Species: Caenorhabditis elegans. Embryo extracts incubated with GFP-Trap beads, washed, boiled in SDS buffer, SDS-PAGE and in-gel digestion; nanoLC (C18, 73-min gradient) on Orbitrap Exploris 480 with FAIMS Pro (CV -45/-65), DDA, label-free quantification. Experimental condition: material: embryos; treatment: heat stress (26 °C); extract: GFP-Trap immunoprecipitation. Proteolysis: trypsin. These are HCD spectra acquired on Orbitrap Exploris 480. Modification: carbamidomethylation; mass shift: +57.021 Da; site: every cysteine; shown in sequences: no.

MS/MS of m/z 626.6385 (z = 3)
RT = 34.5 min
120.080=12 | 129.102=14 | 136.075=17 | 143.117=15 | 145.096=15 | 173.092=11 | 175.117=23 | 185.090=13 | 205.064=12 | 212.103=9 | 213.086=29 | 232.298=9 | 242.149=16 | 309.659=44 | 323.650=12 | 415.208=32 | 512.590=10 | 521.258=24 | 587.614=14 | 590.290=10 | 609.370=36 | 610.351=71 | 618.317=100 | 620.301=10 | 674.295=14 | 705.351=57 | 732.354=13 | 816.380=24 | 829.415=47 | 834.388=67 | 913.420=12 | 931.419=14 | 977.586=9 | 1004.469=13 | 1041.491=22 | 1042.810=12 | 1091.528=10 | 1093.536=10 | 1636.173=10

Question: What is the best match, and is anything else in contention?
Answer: TAQNCVLSGIESPSTSAR (confidence 0.99)

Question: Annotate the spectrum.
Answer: 618.317 = y6+, 834.388 = y8+, 705.351 = y7+, 309.659 = y6++, 816.380 = y8-H2O+, 521.258 = y5+, 175.117 = y1+, 145.096 = a2+, 674.295 = b6+, 931.419 = b9+, 185.090 = internal-SP, 732.354 = y14++, 913.420 = b9-H2O+, 173.092 = b2+, 1091.528 = y11+

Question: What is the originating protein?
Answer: TOG domain-containing protein (gcn-1, B3CJ34), residues 2434 to 2451.